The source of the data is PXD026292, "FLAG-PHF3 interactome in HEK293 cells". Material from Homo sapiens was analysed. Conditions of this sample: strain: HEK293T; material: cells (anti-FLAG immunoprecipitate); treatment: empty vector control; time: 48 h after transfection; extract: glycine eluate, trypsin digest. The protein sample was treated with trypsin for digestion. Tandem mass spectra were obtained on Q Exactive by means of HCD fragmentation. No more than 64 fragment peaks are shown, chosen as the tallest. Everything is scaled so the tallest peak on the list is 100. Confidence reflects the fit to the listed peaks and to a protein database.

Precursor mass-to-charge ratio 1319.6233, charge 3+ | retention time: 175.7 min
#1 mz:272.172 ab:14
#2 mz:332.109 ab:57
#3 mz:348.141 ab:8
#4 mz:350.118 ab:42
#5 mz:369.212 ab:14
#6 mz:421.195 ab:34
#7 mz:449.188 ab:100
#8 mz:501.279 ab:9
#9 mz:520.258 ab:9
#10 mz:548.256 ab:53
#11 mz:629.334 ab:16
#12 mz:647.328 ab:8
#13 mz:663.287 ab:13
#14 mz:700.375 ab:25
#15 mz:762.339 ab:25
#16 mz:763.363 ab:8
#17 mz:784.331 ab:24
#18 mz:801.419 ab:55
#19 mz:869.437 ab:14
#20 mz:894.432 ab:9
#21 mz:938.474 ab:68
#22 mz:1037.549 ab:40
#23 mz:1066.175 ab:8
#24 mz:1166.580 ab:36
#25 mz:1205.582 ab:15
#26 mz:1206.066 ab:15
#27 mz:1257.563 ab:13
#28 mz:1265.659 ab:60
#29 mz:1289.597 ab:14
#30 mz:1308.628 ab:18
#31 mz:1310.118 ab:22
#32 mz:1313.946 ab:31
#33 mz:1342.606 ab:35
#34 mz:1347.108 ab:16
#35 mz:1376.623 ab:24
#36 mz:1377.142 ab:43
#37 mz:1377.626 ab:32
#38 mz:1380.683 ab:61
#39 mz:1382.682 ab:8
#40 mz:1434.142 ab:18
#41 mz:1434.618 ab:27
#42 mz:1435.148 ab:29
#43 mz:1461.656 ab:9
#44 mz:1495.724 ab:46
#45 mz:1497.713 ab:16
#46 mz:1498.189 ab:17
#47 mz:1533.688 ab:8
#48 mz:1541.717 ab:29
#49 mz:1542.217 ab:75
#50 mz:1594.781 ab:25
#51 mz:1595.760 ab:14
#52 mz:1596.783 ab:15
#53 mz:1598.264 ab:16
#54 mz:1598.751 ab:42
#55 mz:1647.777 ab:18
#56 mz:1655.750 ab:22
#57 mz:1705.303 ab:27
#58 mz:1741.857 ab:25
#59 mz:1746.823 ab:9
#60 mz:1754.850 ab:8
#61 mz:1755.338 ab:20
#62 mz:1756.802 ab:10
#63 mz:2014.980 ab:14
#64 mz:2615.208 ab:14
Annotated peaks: {"272.17": "y2", "501.28": "y4", "629.33": "y5", "700.38": "y6", "801.42": "y7", "938.47": "y8", "1037.55": "y9", "1166.58": "y10", "1265.66": "y11", "1380.68": "y12", "1495.72": "y13", "1594.78": "y14", "1741.86": "y15", "2014.98": "y17", "2615.21": "y22", "1376.62": "y23++", "1434.14": "y24++", "1498.19": "y25++", "1541.72": "y26++", "1598.26": "y27++", "1655.75": "y28++", "1705.30": "y29++", "1754.85": "y30++", "350.12": "b3", "449.19": "b4", "548.26": "b5", "647.33": "b6", "762.34": "b7", "1205.58": "b11", "1342.61": "b12", "332.11": "b3-H2O", "663.29": "b12-NH3++", "421.20": "a4", "520.26": "a5", "1313.95": "prec-NH3+++", "348.14": "internal C(mmts)VV", "1542.22": "y26++ 13C", "1755.34": "y30++ 13C"}
Assignment: VTC(mmts)VVVDISKDDPEVQFSWFVDDVEVHTAQTQPR, carrying a sodium ion in place of a proton (+21.982 Da) at an undetermined site
P(correct): 90%
Precursor neutral mass: 3955.848 Da